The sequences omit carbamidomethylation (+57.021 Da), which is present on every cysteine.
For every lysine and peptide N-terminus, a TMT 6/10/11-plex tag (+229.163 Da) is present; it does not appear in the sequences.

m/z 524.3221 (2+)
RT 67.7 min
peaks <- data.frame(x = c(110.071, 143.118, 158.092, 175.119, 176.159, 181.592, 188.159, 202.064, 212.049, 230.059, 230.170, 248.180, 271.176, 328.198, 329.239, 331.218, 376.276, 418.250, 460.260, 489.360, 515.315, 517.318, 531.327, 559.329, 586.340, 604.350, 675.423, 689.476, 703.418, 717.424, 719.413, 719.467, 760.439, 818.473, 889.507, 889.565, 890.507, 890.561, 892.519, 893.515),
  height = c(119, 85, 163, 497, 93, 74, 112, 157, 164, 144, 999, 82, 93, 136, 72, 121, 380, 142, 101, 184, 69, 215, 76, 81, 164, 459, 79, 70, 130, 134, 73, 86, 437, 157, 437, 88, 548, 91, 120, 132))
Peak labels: y1-NH3 at 158.092, y1 at 175.119, tag ion at 230.170, y2-NH3 at 271.176, y3-NH3 at 328.198, b1 at 331.218, b2 at 418.250, precursor-H2O 2+ at 515.315, b3 at 517.318, y5 at 531.327, b4-H2O at 586.340, b4 at 604.350, a5 at 675.423, b5 at 703.418, y7 at 717.424, b6 at 760.439
Best candidate: TSVSVGLR
Estimated probability: 0.99
Elemental formula: C42[13C]4H83N12[15N]O14 | Calculated mass: 1046.6287 Da | Cleavages seen: 7 of 7 | Order not fixed by the main ion series: none

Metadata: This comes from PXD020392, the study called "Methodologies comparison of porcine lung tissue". organism=Sus scrofa domesticus. Enzyme: trypsin. Instrument and fragmentation method: Orbitrap Fusion Lumos, HCD.